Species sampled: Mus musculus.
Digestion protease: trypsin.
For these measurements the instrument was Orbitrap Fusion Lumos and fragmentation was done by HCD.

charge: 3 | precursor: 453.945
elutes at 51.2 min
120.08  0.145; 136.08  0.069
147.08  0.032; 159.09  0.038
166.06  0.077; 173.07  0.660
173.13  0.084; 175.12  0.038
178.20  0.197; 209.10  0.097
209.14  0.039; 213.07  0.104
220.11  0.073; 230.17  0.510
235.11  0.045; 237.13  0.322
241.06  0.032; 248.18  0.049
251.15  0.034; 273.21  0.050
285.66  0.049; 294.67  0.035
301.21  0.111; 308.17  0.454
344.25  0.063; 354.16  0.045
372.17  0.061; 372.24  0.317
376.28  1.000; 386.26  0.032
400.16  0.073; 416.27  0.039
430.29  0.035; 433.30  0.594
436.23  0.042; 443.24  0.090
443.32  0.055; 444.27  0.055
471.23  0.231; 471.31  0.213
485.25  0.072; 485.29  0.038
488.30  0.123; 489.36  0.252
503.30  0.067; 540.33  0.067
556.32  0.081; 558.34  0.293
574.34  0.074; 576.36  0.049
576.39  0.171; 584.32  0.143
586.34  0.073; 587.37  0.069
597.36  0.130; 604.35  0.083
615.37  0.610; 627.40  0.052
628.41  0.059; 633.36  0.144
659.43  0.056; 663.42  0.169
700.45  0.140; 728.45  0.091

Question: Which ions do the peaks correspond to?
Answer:
m/z 376.28: y(1)
m/z 230.17: tag ion
m/z 308.17: b(3)
m/z 237.13: b(2)
m/z 489.36: y(2)
m/z 471.23: b(4)
m/z 576.39: y(3)
m/z 663.42: y(4)
m/z 584.32: b(5)
m/z 443.24: a(4)
m/z 556.32: a(5)
m/z 485.25: int HAYI
m/z 136.08: Imm-Y
m/z 372.17: int HAY
m/z 436.23: b(8)(2+)
m/z 209.14: a(2)

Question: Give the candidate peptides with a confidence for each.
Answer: VHAYIISSLK[+229.1629], high

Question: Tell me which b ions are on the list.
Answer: b2, b3, b4, b5 and b8.

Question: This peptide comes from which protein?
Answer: EH domain-containing protein 3 (Ehd3, Q9QXY6), residues 306 to 315; number of other genes with the same peptide: 1.

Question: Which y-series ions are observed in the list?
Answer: y1, y2, y3 and y4.